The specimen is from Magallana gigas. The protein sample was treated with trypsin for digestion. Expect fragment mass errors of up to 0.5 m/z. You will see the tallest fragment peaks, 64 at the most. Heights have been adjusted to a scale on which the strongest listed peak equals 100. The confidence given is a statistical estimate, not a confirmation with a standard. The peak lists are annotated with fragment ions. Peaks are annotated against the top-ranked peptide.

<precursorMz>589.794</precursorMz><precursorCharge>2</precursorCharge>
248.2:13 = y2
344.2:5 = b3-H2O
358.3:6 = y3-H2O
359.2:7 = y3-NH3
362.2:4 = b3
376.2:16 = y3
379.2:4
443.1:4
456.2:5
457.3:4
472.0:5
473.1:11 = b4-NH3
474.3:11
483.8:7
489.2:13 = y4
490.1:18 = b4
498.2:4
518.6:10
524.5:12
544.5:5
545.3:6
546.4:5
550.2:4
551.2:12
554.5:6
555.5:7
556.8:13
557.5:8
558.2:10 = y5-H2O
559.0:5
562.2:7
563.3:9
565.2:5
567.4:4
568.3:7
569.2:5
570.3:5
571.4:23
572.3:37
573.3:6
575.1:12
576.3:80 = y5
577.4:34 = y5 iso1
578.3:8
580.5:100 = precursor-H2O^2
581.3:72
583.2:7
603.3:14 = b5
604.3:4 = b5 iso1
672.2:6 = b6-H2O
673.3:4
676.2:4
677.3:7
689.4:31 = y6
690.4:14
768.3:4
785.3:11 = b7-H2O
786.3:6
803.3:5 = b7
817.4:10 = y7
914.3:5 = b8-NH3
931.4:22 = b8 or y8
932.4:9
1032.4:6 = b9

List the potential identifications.
C[Carbamidomethyl]SNQISIQTK 99%